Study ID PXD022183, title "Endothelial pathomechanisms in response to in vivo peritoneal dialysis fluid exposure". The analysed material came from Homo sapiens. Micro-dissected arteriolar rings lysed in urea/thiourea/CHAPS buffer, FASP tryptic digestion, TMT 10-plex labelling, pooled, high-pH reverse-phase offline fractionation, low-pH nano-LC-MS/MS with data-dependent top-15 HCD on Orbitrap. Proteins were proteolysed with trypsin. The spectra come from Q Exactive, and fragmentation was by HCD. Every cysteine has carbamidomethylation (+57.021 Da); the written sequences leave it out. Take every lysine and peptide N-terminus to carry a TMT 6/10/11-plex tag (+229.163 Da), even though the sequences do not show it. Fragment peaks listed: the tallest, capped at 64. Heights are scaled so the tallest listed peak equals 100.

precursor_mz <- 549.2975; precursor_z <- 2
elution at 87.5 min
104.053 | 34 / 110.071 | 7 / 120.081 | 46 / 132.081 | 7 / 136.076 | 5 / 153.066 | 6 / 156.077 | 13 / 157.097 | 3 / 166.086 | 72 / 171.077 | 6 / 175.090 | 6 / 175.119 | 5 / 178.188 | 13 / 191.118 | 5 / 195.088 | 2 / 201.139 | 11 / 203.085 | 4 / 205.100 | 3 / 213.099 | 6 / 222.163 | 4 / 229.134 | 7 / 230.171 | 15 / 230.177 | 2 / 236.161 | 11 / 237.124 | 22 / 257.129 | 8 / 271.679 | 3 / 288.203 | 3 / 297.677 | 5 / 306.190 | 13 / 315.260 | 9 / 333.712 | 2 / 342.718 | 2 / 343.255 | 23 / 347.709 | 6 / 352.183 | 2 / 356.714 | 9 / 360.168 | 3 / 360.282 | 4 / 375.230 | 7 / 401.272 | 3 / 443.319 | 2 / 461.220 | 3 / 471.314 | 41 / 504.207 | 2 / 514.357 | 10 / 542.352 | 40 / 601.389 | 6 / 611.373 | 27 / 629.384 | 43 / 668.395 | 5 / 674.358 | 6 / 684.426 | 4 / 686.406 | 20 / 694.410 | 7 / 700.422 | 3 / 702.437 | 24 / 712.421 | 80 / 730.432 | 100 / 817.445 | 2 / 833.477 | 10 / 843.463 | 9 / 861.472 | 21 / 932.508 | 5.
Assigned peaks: Imm-M (104.053); Imm-F (120.081); y1 (166.086); internal MA-CO (175.090); internal MA (203.085); whole tag (230.171); y2 (237.124); a1 (315.260); b1 (343.255); a2 (443.319); b2 (471.314); a3 (514.357); b3 (542.352); a4 (601.389); b4-H2O (611.373); b4 (629.384); a5 (702.437); b5-H2O (712.421); b5 (730.432); a6 (833.477); b6-H2O (843.463); b6 (861.472); b7 (932.508)
Call: IQASTMAF - almost certain, 99%
Monoisotopic mass: 1096.5790 Da; Error: +1.3 ppm; Intensity explained: 73%; Bond coverage: 7 of 7; Taxon: Homo sapiens; Measured neutral mass: 1096.580 Da; Specificity: one end was not made by the enzyme; Residues whose order the peaks leave open: none